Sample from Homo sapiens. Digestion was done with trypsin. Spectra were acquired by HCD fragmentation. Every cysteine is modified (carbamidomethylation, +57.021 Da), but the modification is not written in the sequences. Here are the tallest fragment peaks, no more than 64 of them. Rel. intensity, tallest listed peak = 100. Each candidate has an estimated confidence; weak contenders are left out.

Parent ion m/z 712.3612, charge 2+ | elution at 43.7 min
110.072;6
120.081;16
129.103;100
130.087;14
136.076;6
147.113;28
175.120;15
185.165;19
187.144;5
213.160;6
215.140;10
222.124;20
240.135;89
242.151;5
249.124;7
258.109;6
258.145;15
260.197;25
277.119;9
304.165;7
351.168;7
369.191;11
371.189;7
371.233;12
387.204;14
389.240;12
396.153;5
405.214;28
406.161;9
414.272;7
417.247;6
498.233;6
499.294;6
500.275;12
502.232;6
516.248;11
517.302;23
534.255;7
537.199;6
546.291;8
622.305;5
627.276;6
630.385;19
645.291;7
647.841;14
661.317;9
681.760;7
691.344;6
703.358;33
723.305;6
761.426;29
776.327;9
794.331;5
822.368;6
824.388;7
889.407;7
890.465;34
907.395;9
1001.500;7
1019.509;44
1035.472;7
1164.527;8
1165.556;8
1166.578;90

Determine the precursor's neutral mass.
First m/z − 1.00728, then × 2: 1422.708 Da.

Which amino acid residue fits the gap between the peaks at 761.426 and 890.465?
The gap comes to 129.039. The residue that fits is glutamate (E), residue mass 129.043.

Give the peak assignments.
147.11 is y(1) +K; 260.20 is y(2) +I; 389.24 is y(3) +Q[Deamidated]; 517.30 is y(4) +Q; 630.39 is y(5) +I; 761.43 is y(6) +M; 890.47 is y(7) +E; 1019.51 is y(8) +E; 1166.58 is y(9) +F; 647.84 is y(10)++ +K; 258.15 is b(2) +EK; 405.21 is b(3) +F; 534.26 is b(4) +E; 1164.53 is b(9); 129.10 is y(1)-H2O; 130.09 is y(1)-NH3; 500.28 is y(4)-NH3; 1001.50 is y(8)-H2O; 240.14 is b(2)-H2O; 387.20 is b(3)-H2O; 516.25 is b(4)-H2O; 645.29 is b(5)-H2O; 776.33 is b(6)-H2O; 889.41 is b(7)-H2O; 703.36 is parent-H2O++; 242.15 is int(IQ); 249.12 is int(FE-CO); 258.11 is int(QQ[Deamidated]); 277.12 is int(FE); 406.16 is int(FEE); 502.23 is int(EMIQ); 537.20 is int(FEEM); 120.08 is immonium F

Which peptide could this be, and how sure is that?
EKFEEMIQQ[Deamidated]IK
Certainty: near certain
Close rivals: n/a

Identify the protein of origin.
T-complex protein 1 subunit epsilon (CCT5, P48643), residues 283 to 293.